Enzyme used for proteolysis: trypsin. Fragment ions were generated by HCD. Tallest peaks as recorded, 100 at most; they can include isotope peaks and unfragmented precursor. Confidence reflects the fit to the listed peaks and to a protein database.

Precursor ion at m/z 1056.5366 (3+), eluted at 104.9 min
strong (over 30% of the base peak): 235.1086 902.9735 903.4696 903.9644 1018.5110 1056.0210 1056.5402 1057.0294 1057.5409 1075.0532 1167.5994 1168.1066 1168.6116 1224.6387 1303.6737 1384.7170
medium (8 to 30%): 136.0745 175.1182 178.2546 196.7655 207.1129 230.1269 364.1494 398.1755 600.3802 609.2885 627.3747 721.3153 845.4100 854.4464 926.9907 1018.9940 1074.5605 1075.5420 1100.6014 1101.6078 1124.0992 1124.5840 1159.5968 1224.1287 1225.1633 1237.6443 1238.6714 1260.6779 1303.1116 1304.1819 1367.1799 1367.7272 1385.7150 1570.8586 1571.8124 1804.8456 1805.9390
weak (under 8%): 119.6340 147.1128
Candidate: YAEAGASAISVLTEPHWFHGSLQDLVNVR
Assignment confidence: 0.90
Precursor mass error: +1.4 ppm; Backbone bonds with an ion: 14 of 28; Neutral mass: 3166.588 Da
Explained peaks: y1 = 175.1182, y5 = 600.3802, y10 = 1100.6014, y11 = 1237.6443, y12 = 1384.7170, y14²⁺ = 854.4464, y15²⁺ = 902.9735, y18²⁺ = 1074.5605, y19²⁺ = 1124.0992, y20²⁺ = 1167.5994, y21²⁺ = 1224.1287, y25²⁺ = 1367.1799, b2 = 235.1086, b3 = 364.1494, b8 = 721.3153, y12-NH3 = 1367.7272, a2 = 207.1129, immonium Y = 136.0745, y15²⁺ isotope = 903.4696, y15²⁺ 2nd isotope = 903.9644, y18²⁺ isotope = 1075.0532, y10 isotope = 1101.6078, y20²⁺ isotope = 1168.1066, y20²⁺ 2nd isotope = 1168.6116, y21²⁺ isotope = 1224.6387, y12 isotope = 1385.7150